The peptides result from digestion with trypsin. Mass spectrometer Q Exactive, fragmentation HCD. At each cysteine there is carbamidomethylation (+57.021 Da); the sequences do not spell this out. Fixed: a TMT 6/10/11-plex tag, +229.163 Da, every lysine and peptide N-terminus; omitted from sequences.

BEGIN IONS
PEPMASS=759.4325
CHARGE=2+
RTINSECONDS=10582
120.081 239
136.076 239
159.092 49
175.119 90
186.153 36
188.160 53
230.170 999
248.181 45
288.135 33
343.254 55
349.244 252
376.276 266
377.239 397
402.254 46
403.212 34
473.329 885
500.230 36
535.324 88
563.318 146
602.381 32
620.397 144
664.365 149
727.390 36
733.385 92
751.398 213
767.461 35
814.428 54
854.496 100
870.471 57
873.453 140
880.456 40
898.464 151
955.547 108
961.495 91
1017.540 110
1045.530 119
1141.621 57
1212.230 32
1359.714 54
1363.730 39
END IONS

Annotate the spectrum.
  120.081 immonium F
  159.092 immonium W
  230.170 intact tag
  288.135 internal WT
  349.244 a1
  376.276 y1
  377.239 b1
  473.329 y2
  535.324 a2
  563.318 b2
  620.397 y3
  664.365 b3
  733.385 b4-18
  751.398 b4
  767.461 y4
  854.496 y5
  870.471 a5
  880.456 b5-18
  898.464 b5
  955.547 y6
  1017.540 a6
  1045.530 b6
  1141.621 y7

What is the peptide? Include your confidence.
FWTSFFPK (confident)